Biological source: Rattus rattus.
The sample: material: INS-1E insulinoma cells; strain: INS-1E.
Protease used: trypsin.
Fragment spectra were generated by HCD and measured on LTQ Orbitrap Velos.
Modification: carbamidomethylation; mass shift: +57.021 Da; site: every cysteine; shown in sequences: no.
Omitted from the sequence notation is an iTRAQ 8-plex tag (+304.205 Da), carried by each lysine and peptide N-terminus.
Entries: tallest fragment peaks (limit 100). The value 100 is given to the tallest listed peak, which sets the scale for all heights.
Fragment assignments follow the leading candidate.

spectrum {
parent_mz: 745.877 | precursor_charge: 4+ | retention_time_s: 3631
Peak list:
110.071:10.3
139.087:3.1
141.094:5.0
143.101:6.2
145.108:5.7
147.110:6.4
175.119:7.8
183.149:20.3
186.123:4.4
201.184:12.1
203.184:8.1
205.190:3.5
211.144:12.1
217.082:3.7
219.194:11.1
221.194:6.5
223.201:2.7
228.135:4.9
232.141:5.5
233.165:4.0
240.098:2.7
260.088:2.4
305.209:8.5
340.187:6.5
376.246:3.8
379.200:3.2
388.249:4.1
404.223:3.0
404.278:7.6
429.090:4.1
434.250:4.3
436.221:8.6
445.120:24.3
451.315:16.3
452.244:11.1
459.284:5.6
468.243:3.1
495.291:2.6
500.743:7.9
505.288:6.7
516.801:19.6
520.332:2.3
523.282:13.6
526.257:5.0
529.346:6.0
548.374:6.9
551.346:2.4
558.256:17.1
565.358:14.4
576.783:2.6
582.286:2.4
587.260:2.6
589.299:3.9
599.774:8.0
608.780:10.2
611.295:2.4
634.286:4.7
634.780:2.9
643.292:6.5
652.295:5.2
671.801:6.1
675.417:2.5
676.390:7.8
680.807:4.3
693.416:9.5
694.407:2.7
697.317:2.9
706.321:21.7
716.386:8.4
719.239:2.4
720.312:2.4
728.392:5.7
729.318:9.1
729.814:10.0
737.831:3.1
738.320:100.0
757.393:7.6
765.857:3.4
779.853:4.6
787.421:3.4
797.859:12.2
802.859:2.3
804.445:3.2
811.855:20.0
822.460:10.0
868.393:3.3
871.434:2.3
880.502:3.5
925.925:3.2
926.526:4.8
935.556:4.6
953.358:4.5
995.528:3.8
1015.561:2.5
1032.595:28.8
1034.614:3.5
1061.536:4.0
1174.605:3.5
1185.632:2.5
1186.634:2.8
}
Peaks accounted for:
y1: 451.32
y2: 565.36
y3: 693.42
y4: 822.46
y6: 1032.60
y6^2: 516.80
b1: 452.24
b2: 523.28
b4: 757.39
b4^2: 379.20
b5: 871.43
b5^2: 436.22
b6^2: 500.74
b7^2: 558.26
b8^2: 608.78
b9^2: 652.30
b10^2: 680.81
b11^2: 738.32
b12^2: 811.86
b13^2: 868.39
y3-17: 676.39
y4-18: 804.45
y6-17: 1015.56
b2-64: 459.28
b8-18^2: 599.77
b9-18^2: 643.29
b10-18^2: 671.80
b11-18^2: 729.32
a2: 495.29
int. PL-28: 183.15
int. PL: 211.14
int. DT: 217.08
int. LN: 228.14
int. SGD: 260.09
int. PLE: 340.19
int. PLEQ: 468.24
int. PLEQN: 582.29
H immonium: 110.07
whole tag: 305.21
b11-18^2 13C: 729.81
Candidate: M[+15.9949]APHNEDTSGDFLNVPLEQNK
Probability correct: 99%
Modified residues: oxidation on M1
Cleavages seen: 17 of 20
Neutral mass: 2979.479 Da
Order not fixed by the main ion series: P3-H4, N14-V15, P16-L17